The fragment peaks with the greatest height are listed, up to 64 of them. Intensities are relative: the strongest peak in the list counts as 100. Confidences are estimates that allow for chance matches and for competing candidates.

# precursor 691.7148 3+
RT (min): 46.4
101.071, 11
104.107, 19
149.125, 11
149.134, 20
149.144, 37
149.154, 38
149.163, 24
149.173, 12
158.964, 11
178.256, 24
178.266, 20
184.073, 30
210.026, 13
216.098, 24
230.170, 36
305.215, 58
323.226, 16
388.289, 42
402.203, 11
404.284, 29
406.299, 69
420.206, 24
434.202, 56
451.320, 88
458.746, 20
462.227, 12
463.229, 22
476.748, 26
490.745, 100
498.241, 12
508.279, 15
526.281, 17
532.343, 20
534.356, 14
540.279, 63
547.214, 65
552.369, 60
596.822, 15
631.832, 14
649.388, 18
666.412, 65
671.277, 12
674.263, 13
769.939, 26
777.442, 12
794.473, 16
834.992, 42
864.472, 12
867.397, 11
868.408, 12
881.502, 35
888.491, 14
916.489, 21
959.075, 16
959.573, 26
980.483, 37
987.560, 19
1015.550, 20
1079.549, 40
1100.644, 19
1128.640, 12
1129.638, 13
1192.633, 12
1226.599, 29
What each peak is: 490.745 = b(8)++; 451.320 = y(1)+; 666.412 = y(3)+; 540.279 = b(9)++; 552.369 = y(2)+; 305.215 = tag ion; 434.202 = b(7)++; 1079.549 = b(9)+; 980.483 = b(8)+; 881.502 = y(5)+; 916.489 = b(8)-CH4SO+; 1015.550 = b(9)-CH4SO+; 649.388 = y(3)-NH3+; 794.473 = y(4)+; 596.822 = b(10)++; 534.356 = y(2)-H2O+; 1129.638 = b(10)-CH4SO+ 13C; 864.472 = y(5)-NH3+; 671.277 = b(5)+; 1128.640 = b(10)-CH4SO+; 1192.633 = b(10)+; 777.442 = y(4)-NH3+; 101.071 = Imm-Q; 867.397 = b(7)+
Candidate: [+42.0106]-MM[+15.9949]GHRPVLVLSQNTK[+304.2071] (prob. 0.65); or [+42.0106]-M[+15.9949]MGHRPVLVLSQNTK[+304.2071] (prob. 0.30)
These differ only in where the modification sits.

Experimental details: The sample is from Mus musculus. Sample details: material: heart. The peptides result from digestion with trypsin. Fragmentation was carried out by HCD, with Orbitrap Fusion Lumos as the instrument.